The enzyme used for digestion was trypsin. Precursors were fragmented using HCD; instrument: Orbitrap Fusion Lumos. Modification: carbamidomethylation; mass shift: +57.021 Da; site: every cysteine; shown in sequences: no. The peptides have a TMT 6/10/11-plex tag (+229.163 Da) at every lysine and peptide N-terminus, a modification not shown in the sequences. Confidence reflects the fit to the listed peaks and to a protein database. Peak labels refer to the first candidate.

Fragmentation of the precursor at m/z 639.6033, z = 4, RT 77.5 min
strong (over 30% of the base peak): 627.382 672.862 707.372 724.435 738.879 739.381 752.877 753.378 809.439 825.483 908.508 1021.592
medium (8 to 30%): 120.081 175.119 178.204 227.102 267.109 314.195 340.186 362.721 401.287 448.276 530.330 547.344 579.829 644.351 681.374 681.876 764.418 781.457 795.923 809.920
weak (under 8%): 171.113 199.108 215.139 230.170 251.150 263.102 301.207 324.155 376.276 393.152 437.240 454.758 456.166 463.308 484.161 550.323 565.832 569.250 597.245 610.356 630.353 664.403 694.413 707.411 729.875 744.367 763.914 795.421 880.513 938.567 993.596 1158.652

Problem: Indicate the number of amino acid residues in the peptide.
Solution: Residue count: 20.

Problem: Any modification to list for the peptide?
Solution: No, nothing to report.

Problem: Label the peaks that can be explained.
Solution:
120.081 → immonium F
171.113 → int TP-CO
175.119 → y1
199.108 → int TP
215.139 → int IT
227.102 → int PE
230.170 → whole tag
251.150 → int LH
263.102 → int FD
267.109 → int HE
301.207 → b1
314.195 → y5++
324.155 → int PPE
340.186 → int PEL
362.721 → y6++
401.287 → y3
437.240 → int PPEL
448.276 → b2
484.161 → int HEGC
530.330 → y4
547.344 → b3
550.323 → int PPELL
579.829 → b8++
610.356 → y5-NH3
627.382 → y5
644.351 → b9++
672.862 → b10++
694.413 → b4
707.411 → y6-NH3
724.435 → y6
752.877 → b11++
753.378 → b11++ isotope
809.439 → b5
825.483 → y7
880.513 → a6
908.508 → b6
938.567 → y8
993.596 → a7
1021.592 → b7
1158.652 → b8

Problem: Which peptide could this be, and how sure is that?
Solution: AFVFDVLHEGCLITPPELLR
ID confidence: secure
Other candidates: n/a

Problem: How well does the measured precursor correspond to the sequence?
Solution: Referenced to the computed m/z of 639.6028, the error is +0.8 ppm.

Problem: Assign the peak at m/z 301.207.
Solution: The m/z 301.207 peak is b1, meaning the first residue (A), charge 1+.